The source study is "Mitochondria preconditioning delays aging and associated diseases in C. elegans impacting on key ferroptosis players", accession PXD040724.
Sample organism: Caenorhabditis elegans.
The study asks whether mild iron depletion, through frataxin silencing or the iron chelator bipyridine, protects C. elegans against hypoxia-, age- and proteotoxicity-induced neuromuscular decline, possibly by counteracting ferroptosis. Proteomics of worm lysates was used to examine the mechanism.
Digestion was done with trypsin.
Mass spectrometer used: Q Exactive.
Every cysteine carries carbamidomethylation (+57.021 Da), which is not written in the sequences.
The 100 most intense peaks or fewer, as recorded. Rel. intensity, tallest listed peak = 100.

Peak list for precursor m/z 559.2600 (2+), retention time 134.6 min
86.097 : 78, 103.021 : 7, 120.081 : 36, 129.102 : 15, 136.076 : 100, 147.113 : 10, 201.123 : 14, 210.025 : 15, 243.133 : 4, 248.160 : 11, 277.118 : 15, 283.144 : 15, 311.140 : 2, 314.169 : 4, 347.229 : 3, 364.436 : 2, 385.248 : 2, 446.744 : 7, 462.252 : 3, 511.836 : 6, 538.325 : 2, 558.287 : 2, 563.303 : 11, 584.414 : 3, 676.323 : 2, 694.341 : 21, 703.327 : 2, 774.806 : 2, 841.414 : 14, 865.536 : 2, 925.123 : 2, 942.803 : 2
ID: (+42.01)-AYFMTDVTK - good, 90%
Modifications: acetylation on the N-terminus
Molecular formula: C51H76N10O16S
Monoisotopic mass: 1116.5161 Da
Intensity explained: 65%
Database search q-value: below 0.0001
Taxon: Caenorhabditis elegans
Neutral mass: 1116.505 Da
Assigned peaks: [(120.081, "imm(F)"), (129.102, "y1-H2O"), (136.076, "imm(Y)"), (147.113, "y1"), (201.123, "internal VT"), (248.160, "y2"), (277.118, "b2"), (283.144, "internal YF-CO"), (311.140, "internal YF"), (347.229, "y3"), (462.252, "y4"), (563.303, "y5"), (694.341, "y6"), (841.414, "y7")]